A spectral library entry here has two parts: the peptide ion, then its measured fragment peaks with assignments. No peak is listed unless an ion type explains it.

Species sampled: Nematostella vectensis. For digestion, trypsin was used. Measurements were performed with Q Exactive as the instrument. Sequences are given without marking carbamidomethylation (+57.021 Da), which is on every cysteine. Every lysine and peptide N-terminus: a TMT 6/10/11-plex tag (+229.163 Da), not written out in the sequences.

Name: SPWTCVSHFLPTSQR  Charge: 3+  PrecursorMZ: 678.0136
(110.071 100) = immonium H
(120.080 5) = immonium F
(133.042 17) = immonium C(cam)
(158.092 3) = y1-NH3
(175.118 17) = y1
(197.102 7) = int(SH-CO)
(207.087 2) = int(SH-H2O)
(216.097 3) = int(SQ)
(225.097 7) = int(SH)
(230.169 22) = whole tag
(257.138 4) = int(HF-CO)
(285.133 6) = int(HF)
(289.206 3) = a1
(317.201 14) = b1
(372.164 7) = int(SHF)
(390.207 3) = y3
(491.255 3) = y4
(493.262 5) = y8 2+
(571.280 12) = y5-NH3
(588.307 52) = y5
(600.331 12) = b3
(683.369 7) = b4-H2O
(722.863 3) = b10 2+
(833.413 6) = a5
(843.398 4) = b5-H2O
(848.458 39) = y7
(861.407 19) = b5
(932.481 6) = a6
(960.477 14) = b6
(985.517 13) = y8
(1019.511 3) = a7
(1029.498 15) = b7-H2O
(1047.507 30) = b7
(1072.548 16) = y9
(1156.571 11) = a8
(1166.557 10) = b8-H2O
(1171.614 4) = y10
(1184.566 11) = b8
(1303.637 7) = a9
(1331.636 11) = b9
(1432.686 3) = y12
(1715.825 3) = y14
Confidence: very strong, 99%

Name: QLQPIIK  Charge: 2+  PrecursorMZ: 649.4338
(101.071 2) = immonium Q
(183.148 4) = int(PI-CO)
(211.143 4) = int(PI)
(230.169 94) = whole tag
(242.149 4) = int(LQ)
(330.232 20) = a1
(358.227 60) = b1
(376.274 50) = y1
(443.316 10) = a2
(471.311 42) = b2
(489.358 27) = y2
(571.374 13) = a3
(599.369 65) = b3
(602.440 7) = y3
(640.918 17) = prec-NH3 2+
(696.422 4) = b4
(699.494 100) = y4
(810.525 11) = y5-NH3
(827.550 12) = y5
(894.592 2) = a6
(922.586 10) = b6
(940.636 16) = y6
Confidence: very strong, 99%

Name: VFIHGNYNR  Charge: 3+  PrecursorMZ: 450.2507
(110.071 100) = immonium H
(112.087 3) = immonium R-NH3
(120.081 9) = immonium F
(136.075 7) = immonium Y
(158.092 3) = y1-NH3
(172.071 2) = int(GN)
(175.118 12) = y1
(195.087 2) = int(HG)
(230.169 16) = whole tag
(250.117 1) = int(NY-CO)
(272.134 4) = y2-NH3
(278.113 2) = int(NY)
(289.161 1) = y2
(301.243 8) = a1
(309.129 1) = int(HGN)
(329.237 26) = b1
(335.134 1) = int(GNY)
(435.198 1) = y3-NH3
(448.311 5) = a2
(452.223 3) = y3
(476.305 46) = b2
(549.239 2) = y4-NH3
(561.394 6) = a3
(566.266 5) = y4
(589.389 21) = b3
(606.261 4) = y5-NH3
(623.287 32) = y5
(726.446 4) = b4
(760.346 14) = y6
(783.469 2) = b5
(897.512 2) = b6
Confidence: very strong, 99%

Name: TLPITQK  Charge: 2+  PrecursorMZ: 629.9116
(101.071 2) = immonium Q
(183.149 6) = int(LP-CO)
(211.143 6) = int(LP)
(230.170 86) = whole tag
(303.222 15) = a1
(312.190 3) = int(PIT)
(331.217 78) = b1
(376.275 34) = y1
(408.262 7) = y5 2+
(416.306 23) = a2
(426.290 10) = b2-H2O
(440.250 2) = int(PITQ)
(444.301 64) = b2
(487.307 4) = y2-NH3
(504.333 19) = y2
(541.352 4) = b3
(605.381 38) = y3
(626.443 4) = a4
(654.437 15) = b4
(718.467 9) = y4
(755.486 6) = b5
(815.516 100) = y5
(883.544 5) = b6
(928.601 21) = y6
Confidence: very strong, 99%

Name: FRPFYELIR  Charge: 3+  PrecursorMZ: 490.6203
(102.055 9) = immonium E
(112.087 13) = immonium R-NH3
(120.080 22) = immonium F
(136.075 45) = immonium Y
(158.092 14) = y1-NH3
(175.118 88) = y1
(230.169 56) = whole tag
(267.172 17) = b2 2+
(271.175 10) = y2-NH3
(288.201 10) = y2
(293.112 8) = int(YE)
(377.237 20) = b1
(401.285 19) = y3
(469.258 5) = y7 2+
(516.311 54) = b2-NH3
(530.327 24) = y4
(613.364 14) = b3-NH3
(693.389 40) = y5
(760.430 19) = b4-NH3
(840.457 10) = y6
(912.524 9) = a5
(937.509 26) = y7
(940.521 9) = b5
(1041.568 22) = a6
(1069.562 100) = b6
(1154.651 15) = a7
(1182.646 30) = b7
Confidence: very strong, 99%

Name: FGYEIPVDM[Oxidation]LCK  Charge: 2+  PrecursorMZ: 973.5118
(120.081 3) = immonium F
(136.076 4) = immonium Y
(230.170 96) = whole tag
(312.154 5) = int(PVD)
(349.243 14) = a1
(376.275 34) = y1
(377.238 19) = b1
(434.259 15) = b2
(536.305 20) = y2
(569.328 14) = a3
(597.322 17) = b3
(649.389 9) = y3
(698.369 18) = a4
(726.364 100) = b4
(732.426 36) = y4-CH4SO
(796.423 8) = y4
(811.452 21) = a5
(839.448 60) = b5
(847.452 12) = y5-CH4SO
(911.449 3) = y5
(936.499 4) = b6
(946.523 3) = y6-CH4SO
(1035.570 5) = b7
(1043.573 82) = y7-CH4SO
(1107.571 13) = y7
(1122.596 3) = a8
(1150.595 22) = b8
(1156.657 13) = y8-CH4SO
(1233.635 4) = b9-CH4SO
(1285.700 6) = y9-CH4SO
(1346.722 3) = b10-CH4SO
(1448.764 3) = y10-CH4SO
(1505.787 8) = y11-CH4SO
Confidence: very strong, 99%